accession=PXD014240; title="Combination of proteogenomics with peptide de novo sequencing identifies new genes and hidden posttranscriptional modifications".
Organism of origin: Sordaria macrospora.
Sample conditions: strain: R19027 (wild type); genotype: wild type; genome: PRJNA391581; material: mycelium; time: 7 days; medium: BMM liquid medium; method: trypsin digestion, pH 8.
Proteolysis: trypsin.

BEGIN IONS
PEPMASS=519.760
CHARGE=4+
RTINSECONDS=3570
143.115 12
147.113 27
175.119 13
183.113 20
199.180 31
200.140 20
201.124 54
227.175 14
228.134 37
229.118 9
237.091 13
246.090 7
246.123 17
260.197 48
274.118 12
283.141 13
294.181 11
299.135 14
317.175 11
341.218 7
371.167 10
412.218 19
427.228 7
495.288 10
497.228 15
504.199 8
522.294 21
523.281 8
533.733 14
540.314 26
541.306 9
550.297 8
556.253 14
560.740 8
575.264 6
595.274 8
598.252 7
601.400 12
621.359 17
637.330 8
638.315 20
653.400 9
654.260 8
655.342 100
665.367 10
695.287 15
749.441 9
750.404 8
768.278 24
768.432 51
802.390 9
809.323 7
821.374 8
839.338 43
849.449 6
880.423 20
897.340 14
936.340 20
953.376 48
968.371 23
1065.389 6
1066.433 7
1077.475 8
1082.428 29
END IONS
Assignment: DLKPSNLLLNANC[+305.0682]DLK
Match confidence: 85%
Alternatives: nothing close
Theoretical neutral mass: 2075.0027 Da
Matched intensity: 42%
Backbone bonds with an ion: 10 of 15
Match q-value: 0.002
Precursor neutral mass: 2075.011 Da
Residues whose order the peaks leave open: D1-L2, K3-S5, N12-D14
Peak identities: 147.11: y1+, 201.12: a2+, 229.12: b2+, 260.20: y2+, 299.14: int. PSN, 341.22: int. NLL, 412.22: int. PSNL, 427.23: int. KPSN, 523.28: b5-H2O+, 541.31: b5+, 598.25: y8++, 637.33: b6-H2O+, 638.32: b6-NH3+, 655.34: b6+, 750.40: b7-H2O+, 768.43: b7+, 897.34: y5+, 968.37: y6+, 1065.39: y7-NH3+, 1082.43: y7+